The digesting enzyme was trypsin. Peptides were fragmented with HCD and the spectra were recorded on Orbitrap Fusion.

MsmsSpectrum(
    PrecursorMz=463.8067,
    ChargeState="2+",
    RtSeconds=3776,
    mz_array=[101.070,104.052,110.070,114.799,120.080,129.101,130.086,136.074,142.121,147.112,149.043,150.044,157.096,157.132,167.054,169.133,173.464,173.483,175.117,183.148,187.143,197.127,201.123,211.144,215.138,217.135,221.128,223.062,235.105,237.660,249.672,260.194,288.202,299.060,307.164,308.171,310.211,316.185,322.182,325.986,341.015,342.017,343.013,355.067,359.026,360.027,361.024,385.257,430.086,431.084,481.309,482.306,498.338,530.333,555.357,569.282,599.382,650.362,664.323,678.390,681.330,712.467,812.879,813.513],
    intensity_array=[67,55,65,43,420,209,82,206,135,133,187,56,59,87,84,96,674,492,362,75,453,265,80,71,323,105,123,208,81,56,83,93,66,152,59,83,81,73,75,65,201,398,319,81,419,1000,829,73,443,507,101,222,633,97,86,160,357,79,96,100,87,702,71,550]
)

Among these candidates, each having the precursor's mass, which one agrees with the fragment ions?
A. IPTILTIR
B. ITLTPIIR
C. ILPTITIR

B, namely ITLTPIIR. Ion types: b and y; matched: 4 for A, 8 for B and 3 for C.

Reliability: 0.99
Ions assigned: 175.117 y1 | 288.202 y2 | 498.338 y4 | 249.672 y4²⁺ | 599.382 y5 | 712.467 y6 | 813.513 y7 | 215.138 b2 | 481.309 y4-NH3 | 197.127 b2-H2O | 310.211 b3-H2O | 187.143 a2 | 316.185 internal TLT